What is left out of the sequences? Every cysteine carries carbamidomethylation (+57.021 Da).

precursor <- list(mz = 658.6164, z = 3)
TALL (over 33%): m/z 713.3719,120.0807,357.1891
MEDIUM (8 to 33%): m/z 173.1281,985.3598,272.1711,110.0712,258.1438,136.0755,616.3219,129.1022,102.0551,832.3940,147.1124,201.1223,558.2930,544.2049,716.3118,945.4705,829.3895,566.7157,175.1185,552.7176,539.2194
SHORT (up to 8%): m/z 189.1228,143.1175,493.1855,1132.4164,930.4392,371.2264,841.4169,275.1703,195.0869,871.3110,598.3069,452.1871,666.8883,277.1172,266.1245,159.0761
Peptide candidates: {"SSDSHGQGDNFEPGTWRP": "90%"}
Formula: C83H116N26O31 | Mass error: -1.3 ppm | Intensity explained: 56% | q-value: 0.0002 | From protein: NADH dehydrogenase [ubiquinone] 1 alpha subcomplex subunit 12 (AXG93_1480s1080, A0A176VZ53) | Protein positions: 191-208 | Measured neutral mass: 1972.827 Da | Stretches of unproven order: S1-D9, G14-W16, R17-P18
Fragment annotation:
  102.0551 imm E
  110.0712 imm H
  120.0807 imm F
  159.0761 int GT
  195.0869 int HG
  272.1711 y(2)
  277.1172 int FE
  357.1891 y(6) 2+
  493.1855 b(10) 2+
  566.7157 b(11) 2+
  598.3069 y(5)-H2O
  616.3219 y(5)
  713.3719 y(6)
  871.3110 b(9)
  985.3598 b(10)
  1132.4164 b(11)

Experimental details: The sample material stems from Marchantia polymorpha. Sample conditions: run type: fraction series; material: thallus with rhizoids; pooled conditions: Tak-1, Tak-2, Mpfer-1, Mpmri-1; extract: strong cation exchange fractionation; fraction: SCX fraction 8. Digest: trypsin. Fragmentation by HCD; spectra measured on Q Exactive Plus.